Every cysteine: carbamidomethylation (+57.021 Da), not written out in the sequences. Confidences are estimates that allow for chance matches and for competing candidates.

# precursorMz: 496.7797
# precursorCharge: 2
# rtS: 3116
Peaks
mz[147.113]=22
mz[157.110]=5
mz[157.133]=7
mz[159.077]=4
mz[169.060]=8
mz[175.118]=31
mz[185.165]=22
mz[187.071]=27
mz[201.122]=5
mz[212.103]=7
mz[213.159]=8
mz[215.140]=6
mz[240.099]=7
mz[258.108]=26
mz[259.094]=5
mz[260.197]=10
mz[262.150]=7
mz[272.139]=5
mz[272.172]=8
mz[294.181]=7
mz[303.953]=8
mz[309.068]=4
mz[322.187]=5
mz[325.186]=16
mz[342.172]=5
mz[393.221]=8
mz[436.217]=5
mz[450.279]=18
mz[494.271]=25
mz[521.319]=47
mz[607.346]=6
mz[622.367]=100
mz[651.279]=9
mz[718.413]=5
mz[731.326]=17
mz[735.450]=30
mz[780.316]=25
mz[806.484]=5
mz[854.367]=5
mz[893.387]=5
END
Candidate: EGALTAFRK
Posterior probability: 99%
Mods: none
Error: -0.2 ppm
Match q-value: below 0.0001
Source protein: 26S proteasome non-ATPase regulatory subunit 6 (PSMD6, Q15008)
Location: 118-126
Matched peaks:
- y1, 147.113
- a2, 159.077
- b2-H2O, 169.060
- b2, 187.071
- internal-LT, 215.140
- b3-H2O, 240.099
- b3, 258.108
- y3, 450.279
- y4, 521.319
- y5, 622.367
- y6, 735.450
- y7, 806.484

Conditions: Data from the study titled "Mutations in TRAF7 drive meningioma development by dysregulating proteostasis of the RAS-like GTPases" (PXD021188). The sample was taken from Homo sapiens. Recorded for this sample: material: primary meningeal cells; extract: tryptic digest, total proteome. The digestion used trypsin. Instrument | Q Exactive HF.